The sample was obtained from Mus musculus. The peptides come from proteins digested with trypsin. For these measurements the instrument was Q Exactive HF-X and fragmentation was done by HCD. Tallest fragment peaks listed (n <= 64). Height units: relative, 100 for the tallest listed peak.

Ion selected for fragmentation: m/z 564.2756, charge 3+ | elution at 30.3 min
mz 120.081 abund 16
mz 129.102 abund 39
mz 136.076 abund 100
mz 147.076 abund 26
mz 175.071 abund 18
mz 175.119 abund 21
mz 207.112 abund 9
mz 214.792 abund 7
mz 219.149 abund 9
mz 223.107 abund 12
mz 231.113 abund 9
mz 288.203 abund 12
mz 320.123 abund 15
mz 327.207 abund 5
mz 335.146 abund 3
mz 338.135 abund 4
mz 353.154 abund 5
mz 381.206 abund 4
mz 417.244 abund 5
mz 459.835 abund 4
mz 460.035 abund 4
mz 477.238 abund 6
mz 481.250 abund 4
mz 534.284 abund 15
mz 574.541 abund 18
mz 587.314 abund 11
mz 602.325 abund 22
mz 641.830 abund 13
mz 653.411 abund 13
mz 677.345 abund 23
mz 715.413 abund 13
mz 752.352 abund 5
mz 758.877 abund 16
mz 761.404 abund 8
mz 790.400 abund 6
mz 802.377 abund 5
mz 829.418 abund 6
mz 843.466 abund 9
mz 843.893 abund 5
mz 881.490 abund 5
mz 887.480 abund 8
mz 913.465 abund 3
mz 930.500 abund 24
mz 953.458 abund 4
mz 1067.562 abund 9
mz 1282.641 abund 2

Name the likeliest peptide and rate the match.
SSYASQHSQLGQELR - very high, 99%

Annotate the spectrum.
y1 = 175.119, y2 = 288.203, y3 = 417.244, y5 = 602.325, y6 = 715.413, y7 = 843.466, y8 = 930.500, y9 = 1067.562, y9++ = 534.284, y11 = 1282.641, y11++ = 641.830, y12++ = 677.345, y13++ = 758.877, b2 = 175.071, b3 = 338.135, y8-NH3 = 913.465, b3-H2O = 320.123, a2 = 147.076, int. SQH-H2O = 335.146, int. SQH = 353.154, imm(Y) = 136.076

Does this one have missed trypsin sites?
No missed cleavages.

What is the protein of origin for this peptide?
Plakophilin-4 (Pkp4, Q68FH0), residues 387 to 401.

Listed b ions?
b2 and b3.